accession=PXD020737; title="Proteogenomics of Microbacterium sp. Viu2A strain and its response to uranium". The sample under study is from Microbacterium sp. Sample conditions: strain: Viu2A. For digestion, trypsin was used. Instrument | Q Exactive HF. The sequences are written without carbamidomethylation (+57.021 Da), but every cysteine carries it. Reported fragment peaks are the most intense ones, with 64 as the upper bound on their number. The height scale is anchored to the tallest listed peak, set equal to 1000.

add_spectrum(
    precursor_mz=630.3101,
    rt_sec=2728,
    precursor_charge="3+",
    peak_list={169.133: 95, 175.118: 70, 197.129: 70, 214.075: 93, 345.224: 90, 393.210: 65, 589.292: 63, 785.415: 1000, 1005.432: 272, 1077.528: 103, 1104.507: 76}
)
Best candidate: FRDGTQENGVPVEDAVR
Certainty: 90%
Elemental formula: C79H125N25O29; Theoretical neutral mass: 1887.9075 Da; Bonds covered: 5 of 16; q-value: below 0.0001; Protein match: Threonine--tRNA ligase (thrS, A0AAD3X8C7); Location: 627-643; Neutral mass: 1887.908 Da
Annotation: int VP-CO = 169.13; y1 = 175.12; int VP = 197.13; y3 = 345.22; y7^2+ = 393.21; y5 = 589.29; y7 = 785.42; b9 = 1005.43; b10 = 1104.51